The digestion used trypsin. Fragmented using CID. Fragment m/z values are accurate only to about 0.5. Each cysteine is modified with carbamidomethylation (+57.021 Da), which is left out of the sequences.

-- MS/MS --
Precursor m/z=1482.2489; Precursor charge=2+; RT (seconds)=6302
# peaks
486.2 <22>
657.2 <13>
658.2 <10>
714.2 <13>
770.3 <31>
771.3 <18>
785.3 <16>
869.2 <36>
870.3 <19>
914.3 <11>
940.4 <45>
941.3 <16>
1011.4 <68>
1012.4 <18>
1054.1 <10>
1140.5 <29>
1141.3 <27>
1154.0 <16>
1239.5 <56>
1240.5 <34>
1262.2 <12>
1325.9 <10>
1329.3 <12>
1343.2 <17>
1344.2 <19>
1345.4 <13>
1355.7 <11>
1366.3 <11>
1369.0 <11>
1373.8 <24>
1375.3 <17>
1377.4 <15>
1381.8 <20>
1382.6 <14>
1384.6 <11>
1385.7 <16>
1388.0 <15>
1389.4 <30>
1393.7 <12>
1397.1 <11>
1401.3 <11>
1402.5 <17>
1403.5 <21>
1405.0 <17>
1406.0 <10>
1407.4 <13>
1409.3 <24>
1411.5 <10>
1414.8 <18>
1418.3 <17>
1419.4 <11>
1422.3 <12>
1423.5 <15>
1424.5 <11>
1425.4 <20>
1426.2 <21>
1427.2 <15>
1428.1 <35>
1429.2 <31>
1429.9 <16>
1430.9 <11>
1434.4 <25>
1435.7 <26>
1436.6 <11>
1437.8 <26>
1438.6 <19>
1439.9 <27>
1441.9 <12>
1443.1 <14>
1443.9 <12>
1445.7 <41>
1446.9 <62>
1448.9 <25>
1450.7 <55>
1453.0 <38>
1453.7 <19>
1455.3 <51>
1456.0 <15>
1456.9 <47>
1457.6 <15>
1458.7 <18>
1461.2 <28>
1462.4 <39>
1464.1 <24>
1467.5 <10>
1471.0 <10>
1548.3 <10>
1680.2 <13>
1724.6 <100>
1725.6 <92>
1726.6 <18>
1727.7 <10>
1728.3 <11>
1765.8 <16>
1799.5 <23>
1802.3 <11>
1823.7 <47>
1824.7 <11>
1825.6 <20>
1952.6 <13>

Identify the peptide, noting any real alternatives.
(+42.01)-AATEELIVAAEVPVALAEETEAGGNPGAGGK, 99%

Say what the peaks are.
y6 = 486.2, y9 +GGN = 714.2, y10 +A = 785.3, y11 +E = 914.3, y19 = 1724.6, y20 +V = 1823.7, y25^2+ = 1154.0, b7 = 770.3, b8 +V = 869.2, b9 +A = 940.4, b10 +A = 1011.4, b11 +E = 1140.5, b12 +V = 1239.5, b14 +PV = 1435.7, y8 or b6 = 657.2, b7 M+1 = 771.3, b8 M+1 = 870.3, b9 M+1 = 941.3, b10 M+1 = 1012.4, b12 M+1 = 1240.5, b14 M+1 = 1436.6, y19 M+1 = 1725.6, y20 M+1 = 1824.7

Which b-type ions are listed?
b7, b8, b9, b10, b11, b12 and b14.

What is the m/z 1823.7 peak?
The ion at m/z 1823.7 is y20, corresponding to the last 20 residues (VPVALAEETEAGGNPGAGGK), charge 1+.

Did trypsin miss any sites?
None were missed.

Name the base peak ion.
The identity of the m/z 1724.6 peak is y19: the last 19 residues (PVALAEETEAGGNPGAGGK), charge 1+.